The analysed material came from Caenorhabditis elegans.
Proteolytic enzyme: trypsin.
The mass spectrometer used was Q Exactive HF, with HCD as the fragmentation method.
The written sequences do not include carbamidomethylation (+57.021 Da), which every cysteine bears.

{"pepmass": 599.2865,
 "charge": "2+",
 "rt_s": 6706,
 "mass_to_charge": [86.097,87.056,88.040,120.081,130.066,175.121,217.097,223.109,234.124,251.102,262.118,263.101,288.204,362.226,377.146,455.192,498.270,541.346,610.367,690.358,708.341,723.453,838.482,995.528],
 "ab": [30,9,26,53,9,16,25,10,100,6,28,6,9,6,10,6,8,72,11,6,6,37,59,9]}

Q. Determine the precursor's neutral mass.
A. 1196.558 Da; that is (m/z − 1.00728) times 2.

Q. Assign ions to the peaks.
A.
  175.121 y1 +R
  288.204 y2 +L
  541.346 y5 +PGV
  708.341 y6 +S(+79.97)
  262.118 b2 +NF
  377.146 b3 +D
  610.367 y6-H3PO4
  723.453 y7-H3PO4
  362.226 y7-H3PO4++
  838.482 y8-H3PO4
  87.056 a1
  234.124 a2
  263.101 FD internal
  86.097 immonium L/I
  88.040 immonium D
  120.081 immonium F

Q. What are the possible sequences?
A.
#1 NFDLS(+79.97)PGVLR (secure)

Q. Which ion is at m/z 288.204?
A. The signal at m/z 288.204 is annotated y2: the last 2 residues (LR), charge 1+.